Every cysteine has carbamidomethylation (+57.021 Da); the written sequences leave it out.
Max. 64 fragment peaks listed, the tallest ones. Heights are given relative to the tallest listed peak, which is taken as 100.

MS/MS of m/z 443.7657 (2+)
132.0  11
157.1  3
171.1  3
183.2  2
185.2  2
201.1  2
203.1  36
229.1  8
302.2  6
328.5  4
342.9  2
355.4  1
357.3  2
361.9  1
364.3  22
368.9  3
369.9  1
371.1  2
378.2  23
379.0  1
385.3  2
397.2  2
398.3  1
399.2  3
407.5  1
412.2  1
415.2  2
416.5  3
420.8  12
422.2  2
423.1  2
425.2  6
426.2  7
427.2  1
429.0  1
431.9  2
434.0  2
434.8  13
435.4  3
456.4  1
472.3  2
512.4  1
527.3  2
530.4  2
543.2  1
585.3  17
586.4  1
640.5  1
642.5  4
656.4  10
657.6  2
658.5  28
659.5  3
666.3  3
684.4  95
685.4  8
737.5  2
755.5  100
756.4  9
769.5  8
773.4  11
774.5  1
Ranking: {"LDKDIVAL": "firm"}
Mods: none
Calculated mass: 885.5171 Da
Precursor mass error: -0.3 ppm
Intensity explained: 74%
Bond coverage: 7 of 7
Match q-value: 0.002
Observed mass: 885.517 Da
Ions assigned: y1 (132.0), y2 (203.1), y3 (302.2), y4 (415.2), y5 (530.4), y6 (658.5), y7 (773.4), b2 (229.1), b5 (585.3), b6 (684.4), b7 (755.5), b6-H2O (666.3), b7-H2O (737.5), a2 (201.1), a6 (656.4), b7^2 or y7-H2O^2 (378.2), precursor-H2O^2 (434.8), b5 isotope (586.4), y6 isotope (659.5), b6 isotope (685.4), y7 isotope (774.5)

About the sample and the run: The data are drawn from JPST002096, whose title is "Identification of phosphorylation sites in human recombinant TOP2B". The sample material stems from Homo sapiens. Conditions of this sample: strain: HEK293 (protein source); material: recombinant deubiquitinated TOP2B protein, gel band; treatment: ERK2 kinase; method: nano C18 LC-MS/MS, LTQ-Orbitrap Velos Pro, CID top-10. Digestion: trypsin. Dissociation method: CID. Fragment tolerance: 0.5 m/z.